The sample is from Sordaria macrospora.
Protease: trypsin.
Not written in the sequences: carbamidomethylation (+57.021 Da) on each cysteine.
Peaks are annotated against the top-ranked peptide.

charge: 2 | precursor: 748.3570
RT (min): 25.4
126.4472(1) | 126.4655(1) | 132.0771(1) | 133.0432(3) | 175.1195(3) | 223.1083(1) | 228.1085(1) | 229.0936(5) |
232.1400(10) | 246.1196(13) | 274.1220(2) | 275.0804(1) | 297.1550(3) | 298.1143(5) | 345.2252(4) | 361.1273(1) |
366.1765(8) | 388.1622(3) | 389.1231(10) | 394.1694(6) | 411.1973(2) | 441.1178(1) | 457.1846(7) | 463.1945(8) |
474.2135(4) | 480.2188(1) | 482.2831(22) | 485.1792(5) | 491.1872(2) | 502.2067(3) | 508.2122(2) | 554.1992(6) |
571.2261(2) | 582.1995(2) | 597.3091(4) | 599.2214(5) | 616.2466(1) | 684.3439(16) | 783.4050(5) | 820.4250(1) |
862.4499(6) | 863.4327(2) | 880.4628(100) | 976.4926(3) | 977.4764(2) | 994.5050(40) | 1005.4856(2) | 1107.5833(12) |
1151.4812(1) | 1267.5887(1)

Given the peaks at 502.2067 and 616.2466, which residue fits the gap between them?
The peaks are 114.0399 apart, matching asparagine (N) with residue mass 114.0429.

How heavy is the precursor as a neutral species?
That works out to 1494.699 Da: (m/z − 1.00728) × 2.

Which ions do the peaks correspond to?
{"133.0432": "imm. C(cam)", "175.1195": "y1", "229.0936": "b3", "232.1400": "y2", "274.1220": "internal CL", "275.0804": "internal NC", "345.2252": "y3", "361.1273": "a4", "366.1765": "internal DHI", "388.1622": "internal NCL", "389.1231": "b4", "474.2135": "a5", "482.2831": "y4", "485.1792": "b5-NH3", "502.2067": "b5", "597.3091": "y5", "599.2214": "b6-NH3", "616.2466": "b6", "684.3439": "y6", "783.4050": "y7", "862.4499": "y8-H2O", "863.4327": "y8-NH3", "880.4628": "y8", "976.4926": "y9-H2O", "977.4764": "y9-NH3", "994.5050": "y9", "1107.5833": "y10", "1151.4812": "b11"}

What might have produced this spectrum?
GGNCLNPVSDHIGR
Probability correct: 99%
Other contenders: n/a

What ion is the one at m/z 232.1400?
The peak at m/z 232.1400 belongs to y2, i.e. the last 2 residues (GR), charge 1+.

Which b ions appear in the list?
b3, b4, b5, b6 and b11.

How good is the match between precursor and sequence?
Calculated m/z: 748.3572; error: -0.2 ppm.

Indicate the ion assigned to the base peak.
m/z 880.4628, ion y8, the last 8 residues (PVSDHIGR), charge 1+.